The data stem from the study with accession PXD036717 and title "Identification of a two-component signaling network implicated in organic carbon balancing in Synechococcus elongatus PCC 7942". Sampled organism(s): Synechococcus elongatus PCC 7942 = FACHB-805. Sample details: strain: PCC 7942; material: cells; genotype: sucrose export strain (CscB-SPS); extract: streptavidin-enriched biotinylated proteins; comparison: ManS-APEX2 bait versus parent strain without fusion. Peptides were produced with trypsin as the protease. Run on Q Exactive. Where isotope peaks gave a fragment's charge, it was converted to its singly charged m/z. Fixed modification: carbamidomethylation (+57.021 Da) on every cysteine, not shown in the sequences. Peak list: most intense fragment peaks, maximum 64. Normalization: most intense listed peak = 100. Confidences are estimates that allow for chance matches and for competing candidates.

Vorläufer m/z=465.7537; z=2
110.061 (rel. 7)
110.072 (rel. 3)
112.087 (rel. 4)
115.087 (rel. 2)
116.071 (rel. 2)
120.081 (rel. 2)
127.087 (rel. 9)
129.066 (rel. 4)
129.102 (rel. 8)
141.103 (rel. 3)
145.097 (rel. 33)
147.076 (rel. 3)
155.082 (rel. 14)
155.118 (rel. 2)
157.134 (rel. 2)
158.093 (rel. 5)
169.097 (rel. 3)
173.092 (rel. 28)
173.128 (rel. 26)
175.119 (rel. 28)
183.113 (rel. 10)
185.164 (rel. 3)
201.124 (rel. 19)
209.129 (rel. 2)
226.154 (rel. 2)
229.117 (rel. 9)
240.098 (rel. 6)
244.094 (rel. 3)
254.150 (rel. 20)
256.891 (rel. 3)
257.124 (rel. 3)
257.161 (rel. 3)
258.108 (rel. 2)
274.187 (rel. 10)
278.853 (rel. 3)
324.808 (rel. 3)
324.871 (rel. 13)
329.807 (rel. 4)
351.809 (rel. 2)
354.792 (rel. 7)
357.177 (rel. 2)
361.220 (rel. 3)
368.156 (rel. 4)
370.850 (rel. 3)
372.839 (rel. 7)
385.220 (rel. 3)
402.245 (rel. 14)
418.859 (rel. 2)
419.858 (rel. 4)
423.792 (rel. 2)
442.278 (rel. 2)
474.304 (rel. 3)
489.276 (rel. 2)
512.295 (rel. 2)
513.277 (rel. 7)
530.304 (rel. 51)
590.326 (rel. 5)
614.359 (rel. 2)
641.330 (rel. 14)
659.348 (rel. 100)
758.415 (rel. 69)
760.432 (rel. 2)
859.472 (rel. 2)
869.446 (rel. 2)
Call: ATVEQQVR [99%]
Modifications: none | Monoisotopic mass: 929.4930 Da | Bonds covered: 7 of 7 | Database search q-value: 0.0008 | From protein: Protein RecA (recA, Q31RD9) | Position in protein: 322-329 | Precursor neutral mass: 929.493 Da
Annotation: 112.087 R-NH3 immonium, 145.097 a2, 155.082 b2-H2O, 158.093 y1-NH3, 173.092 b2, 173.128 int(TV-CO), 175.119 y1, 183.113 int(TV-H2O), 201.124 int(TV), 229.117 int(VE), 240.098 int(EQ-H2O), 254.150 b3-H2O, 257.124 int(QQ), 257.161 y2-NH3, 258.108 int(EQ), 274.187 y2, 357.177 int(VEQ), 385.220 y3-NH3, 402.245 y3, 512.295 y4-H2O, 513.277 y4-NH3, 530.304 y4, 659.348 y5, 758.415 y6, 859.472 y7